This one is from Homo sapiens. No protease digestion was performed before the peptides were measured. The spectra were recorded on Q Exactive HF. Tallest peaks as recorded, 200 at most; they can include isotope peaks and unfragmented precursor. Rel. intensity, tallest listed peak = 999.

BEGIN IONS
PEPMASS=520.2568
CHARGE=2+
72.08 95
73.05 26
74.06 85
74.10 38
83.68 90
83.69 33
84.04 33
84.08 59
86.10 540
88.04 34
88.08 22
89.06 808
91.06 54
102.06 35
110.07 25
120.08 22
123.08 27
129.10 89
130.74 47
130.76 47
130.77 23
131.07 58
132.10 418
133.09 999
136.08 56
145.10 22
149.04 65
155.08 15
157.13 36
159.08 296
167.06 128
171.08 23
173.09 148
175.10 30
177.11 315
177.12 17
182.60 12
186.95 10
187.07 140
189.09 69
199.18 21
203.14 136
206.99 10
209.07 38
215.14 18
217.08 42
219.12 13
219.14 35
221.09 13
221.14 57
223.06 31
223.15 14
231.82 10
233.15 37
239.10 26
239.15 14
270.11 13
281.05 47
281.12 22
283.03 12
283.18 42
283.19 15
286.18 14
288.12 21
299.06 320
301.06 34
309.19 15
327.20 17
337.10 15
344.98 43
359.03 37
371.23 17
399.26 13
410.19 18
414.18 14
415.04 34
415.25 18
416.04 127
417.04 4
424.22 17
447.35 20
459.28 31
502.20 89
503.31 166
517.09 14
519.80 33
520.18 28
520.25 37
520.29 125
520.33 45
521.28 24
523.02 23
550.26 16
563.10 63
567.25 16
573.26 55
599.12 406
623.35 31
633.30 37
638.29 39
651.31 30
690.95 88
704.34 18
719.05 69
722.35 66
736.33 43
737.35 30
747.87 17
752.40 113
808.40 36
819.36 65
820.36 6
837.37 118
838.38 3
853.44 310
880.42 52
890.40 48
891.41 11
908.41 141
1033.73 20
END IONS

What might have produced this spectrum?
DATERYTAL
Posterior probability: 99%

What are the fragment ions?
132.10 -> y1, 203.14 -> y2, 623.35 -> y5, 752.40 -> y6, 853.44 -> y7, 187.07 -> b2, 288.12 -> b3, 573.26 -> b5, 736.33 -> b6, 837.37 -> b7, 908.41 -> b8, 286.18 -> y3-H2O, 270.11 -> b3-H2O, 819.36 -> b7-H2O, 410.19 -> b7-H2O++, 890.40 -> b8-H2O, 88.04 -> a1, 159.08 -> a2, 880.42 -> a8, 550.26 -> TERY internal, 74.06 -> T immonium, 84.04 -> E-H2O immonium, 86.10 -> L/I immonium, 102.06 -> E immonium, 136.08 -> Y immonium, 820.36 -> b7-H2O iso1, 838.38 -> b7 iso1, 891.41 -> b8-H2O iso1

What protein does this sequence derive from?
Microtubule-actin cross-linking factor 1, isoforms 1/2/3/4/5 (MACF1, Q9UPN3), residues 3975 to 3983.

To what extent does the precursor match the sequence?
Theoretical m/z = 520.2564, thus error = +0.8 ppm.